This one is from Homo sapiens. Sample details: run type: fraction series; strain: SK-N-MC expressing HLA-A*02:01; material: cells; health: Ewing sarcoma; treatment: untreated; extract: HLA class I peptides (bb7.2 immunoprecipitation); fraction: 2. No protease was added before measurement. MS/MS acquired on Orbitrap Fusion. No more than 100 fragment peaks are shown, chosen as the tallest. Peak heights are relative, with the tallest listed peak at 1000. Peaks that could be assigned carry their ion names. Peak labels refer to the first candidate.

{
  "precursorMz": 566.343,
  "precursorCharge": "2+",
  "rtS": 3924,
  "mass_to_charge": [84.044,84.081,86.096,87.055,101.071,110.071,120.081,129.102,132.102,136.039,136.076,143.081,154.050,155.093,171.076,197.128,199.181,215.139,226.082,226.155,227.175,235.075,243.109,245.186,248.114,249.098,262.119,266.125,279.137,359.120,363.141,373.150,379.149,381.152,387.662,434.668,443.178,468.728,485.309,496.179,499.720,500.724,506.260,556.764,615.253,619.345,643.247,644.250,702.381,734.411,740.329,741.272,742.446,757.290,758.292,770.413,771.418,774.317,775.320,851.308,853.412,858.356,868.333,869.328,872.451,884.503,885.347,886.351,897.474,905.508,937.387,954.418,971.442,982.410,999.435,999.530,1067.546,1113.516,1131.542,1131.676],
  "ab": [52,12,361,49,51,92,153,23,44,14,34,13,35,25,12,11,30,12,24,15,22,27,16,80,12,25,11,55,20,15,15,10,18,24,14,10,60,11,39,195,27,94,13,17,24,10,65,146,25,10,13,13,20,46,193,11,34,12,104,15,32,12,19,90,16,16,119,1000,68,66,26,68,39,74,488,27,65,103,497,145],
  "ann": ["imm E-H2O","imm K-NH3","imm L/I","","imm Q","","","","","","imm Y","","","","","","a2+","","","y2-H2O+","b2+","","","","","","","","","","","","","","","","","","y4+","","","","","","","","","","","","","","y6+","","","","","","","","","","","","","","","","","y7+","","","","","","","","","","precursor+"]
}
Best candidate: ILYEKQLKP
Chance of being right: 0.45
Not ruled out: LLYGSIPKAAV - 0.15; anything else - 0.40
More than one peptide fits the precursor and some of the fragments.
Measured neutral mass: 1130.671 Da
Further peaks fit a co-eluting peptide: HQDDFNQLL, 2+, precursor 565.27. Ions: 132.102 (y1+) | 245.186 (y2+) | 266.125 (b2+) | 381.152 (b3+) | 496.179 (b4+) | 643.247 (b5+) | 757.290 (b6+) | 885.347 (b7+)